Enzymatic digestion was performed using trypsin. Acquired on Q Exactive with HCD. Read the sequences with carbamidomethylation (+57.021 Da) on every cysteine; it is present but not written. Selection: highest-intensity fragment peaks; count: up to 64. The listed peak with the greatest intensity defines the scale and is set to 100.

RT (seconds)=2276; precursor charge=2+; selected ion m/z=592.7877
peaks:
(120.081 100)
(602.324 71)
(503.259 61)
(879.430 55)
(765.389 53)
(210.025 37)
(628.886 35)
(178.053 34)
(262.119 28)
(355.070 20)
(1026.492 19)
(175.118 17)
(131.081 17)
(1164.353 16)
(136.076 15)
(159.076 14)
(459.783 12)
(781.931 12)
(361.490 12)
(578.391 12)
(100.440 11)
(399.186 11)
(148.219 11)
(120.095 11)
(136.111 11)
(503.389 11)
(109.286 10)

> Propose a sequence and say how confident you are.
SAFNYVAQER, probability 99%

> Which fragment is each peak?
imm F = 120.081; a_2 = 131.081; imm Y = 136.076; b_2 = 159.076; y_1 = 175.118; internal-FN = 262.119; y_4 = 503.259; y_5 = 602.324; y_6 = 765.389; y_7 = 879.430; y_8 = 1026.492

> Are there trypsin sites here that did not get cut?
None were missed.

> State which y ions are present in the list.
y1, y4, y5, y6, y7 and y8.

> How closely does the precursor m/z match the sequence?
Against the calculated m/z of 592.7884, the error is -1.1 ppm.

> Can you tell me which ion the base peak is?
Peak at m/z 120.081, assigned imm F: the immonium ion of phenylalanine.